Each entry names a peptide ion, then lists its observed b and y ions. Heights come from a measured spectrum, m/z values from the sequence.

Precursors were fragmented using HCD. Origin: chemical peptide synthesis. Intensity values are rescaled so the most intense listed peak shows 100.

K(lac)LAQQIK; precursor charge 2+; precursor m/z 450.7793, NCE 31
147.113 ... 26 "y1"
257.155 ... 1 "b4(2+)"
260.197 ... 8 "y2"
314.207 ... 15 "b2"
385.245 ... 9 "b3"
388.255 ... 7 "y3"
513.303 ... 7 "b4"
516.314 ... 10 "y4"
587.351 ... 100 "y5"
641.362 ... 7 "b5"
700.435 ... 37 "y6"
754.446 ... 2 "b6"

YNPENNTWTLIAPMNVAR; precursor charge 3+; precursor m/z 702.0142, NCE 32
175.119 ... 16 "y1"
246.156 ... 2 "y2"
278.114 ... 25 "b2"
344.184 ... 37 "y6(2+)"
345.224 ... 2 "y3"
375.166 ... 1 "b3"
379.703 ... 12 "y7(2+)"
459.267 ... 6 "y4"
590.308 ... 5 "y5"
636.350 ... 1 "y11(2+)"
687.361 ... 100 "y6"
732.295 ... 2 "b6"
758.398 ... 59 "y7"
833.342 ... 3 "b7"
865.438 ... 2 "y15(2+)"
871.482 ... 38 "y8"
984.566 ... 11 "y9"
1019.422 ... 1 "b8"
1085.614 ... 10 "y10"
1120.469 ... 3 "b9"
1233.553 ... 1 "b10"
1271.693 ... 1 "y11"

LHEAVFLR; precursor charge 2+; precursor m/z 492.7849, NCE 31
175.119 ... 23 "y1"
226.119 ... 1 "b4(2+)"
251.150 ... 71 "b2"
288.203 ... 4 "y2"
380.193 ... 19 "b3"
435.271 ... 7 "y3"
436.243 ... 80 "y7(2+)"
451.230 ... 3 "b4"
534.340 ... 9 "y4"
550.298 ... 2 "b5"
605.377 ... 37 "y5"
697.367 ... 2 "b6"
734.420 ... 100 "y6"
810.451 ... 1 "b7"
871.478 ... 4 "y7"

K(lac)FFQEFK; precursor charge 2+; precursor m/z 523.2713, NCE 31
147.113 ... 60 "y1"
294.181 ... 59 "y2"
312.163 ... 8 "b4(2+)"
348.192 ... 39 "b2"
349.679 ... 1 "y5(2+)"
423.224 ... 27 "y3"
495.260 ... 20 "b3"
551.282 ... 22 "y4"
623.319 ... 10 "b4"
698.351 ... 100 "y5"
752.361 ... 10 "b5"
845.419 ... 65 "y6"
899.430 ... 1 "b6"

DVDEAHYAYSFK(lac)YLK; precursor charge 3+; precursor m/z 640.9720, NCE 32
147.113 ... 97 "y1"
215.103 ... 100 "b2"
260.197 ... 36 "y2"
330.130 ... 11 "b3"
385.726 ... 1 "y5(2+)"
415.669 ... 1 "b7(2+)"
423.260 ... 53 "y3"
429.242 ... 39 "y6(2+)"
459.172 ... 3 "b4"
510.774 ... 1 "y7(2+)"
530.209 ... 5 "b5"
546.292 ... 1 "y8(2+)"
576.236 ... 3 "b10(2+)"
623.376 ... 53 "y4"
667.268 ... 12 "b6"
696.353 ... 43 "y10(2+)"
731.872 ... 14 "y11(2+)"
770.445 ... 20 "y5"
796.393 ... 14 "y12(2+)"
830.332 ... 16 "b7"
853.907 ... 93 "y13(2+)"
857.477 ... 59 "y6"
887.902 ... 2 "b14(2+)"
901.369 ... 21 "b8"
903.441 ... 6 "y14(2+)"
1020.540 ... 36 "y7"
1064.432 ... 5 "b9"
1091.577 ... 78 "y8"
1151.464 ... 1 "b10"
1254.641 ... 64 "y9"
1391.699 ... 7 "y10"
1462.737 ... 1 "y11"
1498.649 ... 2 "b12"

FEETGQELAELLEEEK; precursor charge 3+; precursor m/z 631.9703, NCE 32
147.113 ... 100 "y1"
276.155 ... 7 "y2"
277.118 ... 12 "b2"
380.708 ... 3 "y6(2+)"
405.198 ... 8 "y3"
406.161 ... 7 "b3"
507.209 ... 5 "b4"
534.241 ... 13 "y4"
647.325 ... 28 "y5"
692.289 ... 4 "b6"
760.409 ... 27 "y6"
821.331 ... 18 "b7"
889.451 ... 24 "y7"
934.415 ... 3 "b8"
960.488 ... 21 "y8"
1073.573 ... 4 "y9"
1134.495 ... 3 "b10"
1202.615 ... 1 "y10"
1247.579 ... 1 "b11"
1330.674 ... 1 "y11"

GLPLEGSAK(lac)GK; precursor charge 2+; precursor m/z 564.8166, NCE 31
147.113 ... 33 "y1"
171.113 ... 9 "b2"
204.134 ... 9 "y2"
268.166 ... 8 "b3"
381.250 ... 1 "b4"
404.250 ... 9 "y3"
475.287 ... 5 "y4"
479.764 ... 100 "y9(2+)"
562.320 ... 3 "y5"
619.341 ... 34 "y6"
725.383 ... 1 "b8"
748.384 ... 54 "y7"
861.468 ... 21 "y8"
925.499 ... 1 "b9"
958.520 ... 16 "y9"